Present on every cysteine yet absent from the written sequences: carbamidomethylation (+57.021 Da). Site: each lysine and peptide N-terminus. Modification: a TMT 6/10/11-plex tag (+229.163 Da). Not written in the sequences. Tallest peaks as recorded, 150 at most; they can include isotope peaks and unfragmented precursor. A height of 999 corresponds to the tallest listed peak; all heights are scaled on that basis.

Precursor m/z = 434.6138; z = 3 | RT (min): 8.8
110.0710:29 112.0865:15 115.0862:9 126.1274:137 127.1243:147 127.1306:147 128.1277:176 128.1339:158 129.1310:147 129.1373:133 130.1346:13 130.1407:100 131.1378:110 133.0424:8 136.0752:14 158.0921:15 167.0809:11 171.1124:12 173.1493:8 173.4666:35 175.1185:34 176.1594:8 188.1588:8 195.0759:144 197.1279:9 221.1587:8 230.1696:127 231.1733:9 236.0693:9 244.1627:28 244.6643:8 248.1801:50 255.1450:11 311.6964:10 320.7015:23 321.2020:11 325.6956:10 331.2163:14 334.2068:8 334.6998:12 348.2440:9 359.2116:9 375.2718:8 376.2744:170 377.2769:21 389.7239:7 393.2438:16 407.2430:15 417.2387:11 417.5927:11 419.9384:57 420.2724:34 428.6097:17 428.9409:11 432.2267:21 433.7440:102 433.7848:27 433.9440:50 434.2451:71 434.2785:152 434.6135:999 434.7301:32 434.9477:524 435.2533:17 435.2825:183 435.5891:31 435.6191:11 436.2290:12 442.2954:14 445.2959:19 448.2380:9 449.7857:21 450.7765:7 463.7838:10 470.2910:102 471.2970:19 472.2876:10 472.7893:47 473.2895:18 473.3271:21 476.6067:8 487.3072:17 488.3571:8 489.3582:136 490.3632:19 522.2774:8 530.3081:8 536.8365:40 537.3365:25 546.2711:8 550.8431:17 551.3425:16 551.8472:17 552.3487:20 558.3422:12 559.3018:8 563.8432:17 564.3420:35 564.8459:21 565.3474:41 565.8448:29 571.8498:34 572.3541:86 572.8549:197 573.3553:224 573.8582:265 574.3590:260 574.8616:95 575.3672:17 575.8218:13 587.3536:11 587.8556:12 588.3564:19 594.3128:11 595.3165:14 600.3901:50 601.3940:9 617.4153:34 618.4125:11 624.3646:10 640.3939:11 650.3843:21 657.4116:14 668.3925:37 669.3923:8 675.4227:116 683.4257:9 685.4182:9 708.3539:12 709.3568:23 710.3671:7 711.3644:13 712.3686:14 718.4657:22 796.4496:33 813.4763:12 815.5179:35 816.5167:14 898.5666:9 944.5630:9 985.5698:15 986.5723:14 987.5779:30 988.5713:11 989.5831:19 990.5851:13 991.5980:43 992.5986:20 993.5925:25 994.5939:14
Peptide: TRPTQIK
Estimated confidence: 99%
PTMs: only the fixed ones
Theoretical neutral mass: 1300.8233 Da
Precursor mass error: -2.8 ppm
Cleavages seen: 6 of 6
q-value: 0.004
Neutral mass: 1300.820 Da
Peptide ends: one end was not made by the enzyme
Order taken from the database: none
Peak annotations:
434.6135,precursor+++
434.9477,precursor+++ M+1
435.2825,precursor+++ M+2
128.1277,tag reporter
376.2744,y1+
128.1339,tag reporter
127.1243,tag reporter
127.1306,tag reporter
129.1310,tag reporter
126.1274,tag reporter
489.3582,y2+
129.1373,tag reporter
230.1696,tag ion
131.1378,tag reporter
470.2910,b2-NH3+
130.1407,tag reporter
600.3901,y3-NH3+
668.3925,b4-NH3+
815.5179,y5+
617.4153,y3+
796.4496,b5-NH3+
244.1627,b2++
718.4657,y4+
377.2769,y1+ M+1
490.3632,y2+ M+1
471.2970,b2-NH3+ M+1
428.6097,precursor-H2O+++
407.2430,b5++
112.0865,immonium R-NH3
331.2163,b1+
816.5167,y5+ M+1
130.1346,tag reporter
813.4763,b5+
334.6998,b4-NH3++
435.6191,precursor+++ M+3
428.9409,precursor-H2O+++ M+1
463.7838,b6++
601.3940,y3-NH3+ M+1
231.1733,tag ion M+1
685.4182,b4+
669.3923,b4-NH3+ M+1
334.2068,b4-H2O++
244.6643,b2++ M+1

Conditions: Derived from Thermochaetoides thermophila. The sample: strain: CGMCC 3.17990; material: mycelium; medium: CCM medium; time: 3 days growth; temperature: 30, 50 and 55 °C mixed in one TMT set; fraction: 10. The peptides come from proteins digested with trypsin. Fragmentation was carried out by HCD, with Q Exactive Plus as the instrument.